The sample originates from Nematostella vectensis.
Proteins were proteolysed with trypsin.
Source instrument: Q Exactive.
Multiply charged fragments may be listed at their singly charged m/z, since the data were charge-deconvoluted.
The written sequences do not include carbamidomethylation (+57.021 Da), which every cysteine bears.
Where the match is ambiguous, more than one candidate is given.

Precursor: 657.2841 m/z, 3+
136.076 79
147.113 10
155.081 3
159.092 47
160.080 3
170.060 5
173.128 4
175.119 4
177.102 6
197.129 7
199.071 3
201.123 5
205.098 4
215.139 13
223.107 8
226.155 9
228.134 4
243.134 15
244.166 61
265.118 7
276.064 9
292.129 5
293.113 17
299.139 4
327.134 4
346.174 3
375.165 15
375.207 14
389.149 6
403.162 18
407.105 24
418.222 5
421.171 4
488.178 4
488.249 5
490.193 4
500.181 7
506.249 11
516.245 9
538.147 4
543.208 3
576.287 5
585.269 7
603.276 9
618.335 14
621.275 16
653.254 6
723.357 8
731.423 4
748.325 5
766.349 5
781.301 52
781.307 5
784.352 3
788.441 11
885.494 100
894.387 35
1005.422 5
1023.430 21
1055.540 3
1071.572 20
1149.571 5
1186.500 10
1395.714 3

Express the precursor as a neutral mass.
Taking the proton mass 1.00728 off the m/z and then multiplying by 3 gives 1968.830 Da.

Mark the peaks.
136.076 imm. Y; 244.166 y2; 894.387 y7; 407.105 internal-CDM; 1023.430 y8; 403.162 b4-H2O; 621.275 y5; 375.207 y3; 506.249 y4; 147.113 y1; 1186.500 y9; 516.245 b5-H2O; 226.155 y2-H2O; 603.276 b6-H2O; 389.149 internal-ICD; 292.129 internal-SGF; 766.349 b7-H2O; 1005.422 y8-H2O; 781.307 y6; 538.147 internal-CDMM; 421.171 b4; 784.352 b7; 543.208 internal-SYYE; 199.071 b2-H2O

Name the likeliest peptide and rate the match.
ESGFLSYYEICDMMPK
Probability correct: 99%

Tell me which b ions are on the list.
b4 and b7.

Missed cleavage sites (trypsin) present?
The peptide contains none.